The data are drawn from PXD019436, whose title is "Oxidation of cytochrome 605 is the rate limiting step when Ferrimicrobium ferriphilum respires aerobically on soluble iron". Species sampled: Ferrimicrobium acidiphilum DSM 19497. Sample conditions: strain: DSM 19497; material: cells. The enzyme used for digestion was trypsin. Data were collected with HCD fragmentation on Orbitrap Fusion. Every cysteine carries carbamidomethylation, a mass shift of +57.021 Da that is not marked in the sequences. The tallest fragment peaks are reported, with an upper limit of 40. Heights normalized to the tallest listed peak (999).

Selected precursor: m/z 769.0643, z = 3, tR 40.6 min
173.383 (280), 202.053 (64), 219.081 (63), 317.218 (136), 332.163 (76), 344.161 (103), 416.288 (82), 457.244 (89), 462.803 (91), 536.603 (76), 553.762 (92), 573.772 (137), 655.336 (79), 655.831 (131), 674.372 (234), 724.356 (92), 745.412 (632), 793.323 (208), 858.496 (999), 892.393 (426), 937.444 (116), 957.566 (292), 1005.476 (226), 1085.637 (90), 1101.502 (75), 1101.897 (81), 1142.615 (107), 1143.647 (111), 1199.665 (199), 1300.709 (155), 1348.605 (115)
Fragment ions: [(317.22, "y3"), (416.29, "y4"), (674.37, "y6"), (745.41, "y7"), (858.50, "y8"), (957.57, "y9"), (1085.64, "y10"), (1199.67, "y12"), (1300.71, "y13"), (219.08, "b2"), (332.16, "b3"), (793.32, "b7"), (892.39, "b8"), (1005.48, "b9"), (1348.61, "b13")]
Potential peptides: {"AM[+15.9949]LQDM[+15.9949]AVLTGGQVIAEEVGLK": "99%"}
Mods: oxidation on M2 and oxidation on M6
Theoretical neutral mass: 2304.1705 Da
Matched intensity: 70%
Cleavages seen: 13 of 21
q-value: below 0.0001
Protein: Chaperonin GroEL (groEL2, A0A0D8FX83)
Taxon: Ferrimicrobium acidiphilum
Precursor neutral mass: 2304.171 Da
Order taken from the database: A1-M2, Q4-A7, G20-K22